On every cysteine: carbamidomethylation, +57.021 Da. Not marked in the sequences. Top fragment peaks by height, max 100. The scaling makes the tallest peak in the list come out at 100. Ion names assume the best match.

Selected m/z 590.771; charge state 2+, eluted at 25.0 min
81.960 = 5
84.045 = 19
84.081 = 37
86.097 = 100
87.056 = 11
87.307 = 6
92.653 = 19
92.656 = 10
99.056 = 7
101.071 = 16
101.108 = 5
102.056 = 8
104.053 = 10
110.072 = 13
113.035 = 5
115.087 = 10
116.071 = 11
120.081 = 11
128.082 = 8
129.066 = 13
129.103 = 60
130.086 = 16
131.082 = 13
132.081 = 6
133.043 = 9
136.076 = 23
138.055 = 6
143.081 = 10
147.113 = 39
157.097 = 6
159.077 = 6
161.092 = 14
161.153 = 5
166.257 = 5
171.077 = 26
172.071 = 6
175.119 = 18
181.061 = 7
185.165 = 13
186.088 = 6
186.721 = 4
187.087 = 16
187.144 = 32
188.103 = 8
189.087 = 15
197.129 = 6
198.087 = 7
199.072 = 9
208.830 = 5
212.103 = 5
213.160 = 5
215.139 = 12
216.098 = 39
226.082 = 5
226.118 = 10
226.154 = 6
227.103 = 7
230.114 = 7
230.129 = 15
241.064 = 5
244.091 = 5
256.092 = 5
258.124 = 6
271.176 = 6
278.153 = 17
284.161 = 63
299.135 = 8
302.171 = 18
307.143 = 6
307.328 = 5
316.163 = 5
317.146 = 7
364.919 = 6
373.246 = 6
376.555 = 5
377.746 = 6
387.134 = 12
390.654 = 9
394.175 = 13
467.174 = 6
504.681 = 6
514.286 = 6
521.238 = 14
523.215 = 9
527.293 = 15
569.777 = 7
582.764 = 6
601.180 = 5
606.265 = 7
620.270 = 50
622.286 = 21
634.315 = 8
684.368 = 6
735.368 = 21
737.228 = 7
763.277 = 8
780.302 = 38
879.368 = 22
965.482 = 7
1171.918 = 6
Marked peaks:
147.113	y1
394.175	y3
523.215	y4
620.270	y5
780.302	y6
390.654	y6++
879.368	y7
189.087	b2
302.171	b3
129.103	y1-H2O
130.086	y1-NH3
763.277	y6-NH3
171.077	b2-H2O
284.161	b3-H2O
161.092	a2
387.134	internal CPE
84.045	immonium E-H2O
84.081	immonium K-NH3
86.097	immonium L/I
101.108	immonium K
102.056	immonium E
133.043	immonium C(cam)
Interpretation: STLVCPECSK [almost certain, 99%]
Molecular formula: C47H81N13O18S2
Theoretical neutral mass: 1179.5264 Da
Matched intensity: 45%
Bonds covered: 7 of 9
Protein: Ubiquitin carboxyl-terminal hydrolase 4 (usp4, A0A671VQB3)
Protein positions: 476-485
Taxon: Sparus aurata
Order not fixed by the main ion series: S1-T2, C8-S9
Another precursor seems to contribute: TNTQLTNEMK (2+), giving b2 216.098, y2 278.153, b3 317.146, y4 521.238, y5 622.286, y6 735.368

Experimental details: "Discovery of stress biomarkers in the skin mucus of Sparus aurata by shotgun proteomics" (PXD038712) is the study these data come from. Origin (species): Sparus aurata. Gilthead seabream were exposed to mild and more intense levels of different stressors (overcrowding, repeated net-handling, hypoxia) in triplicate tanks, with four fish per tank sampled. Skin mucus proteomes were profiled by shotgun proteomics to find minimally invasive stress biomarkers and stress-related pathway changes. Enzyme used for proteolysis: trypsin. Acquisition instrument: Q Exactive.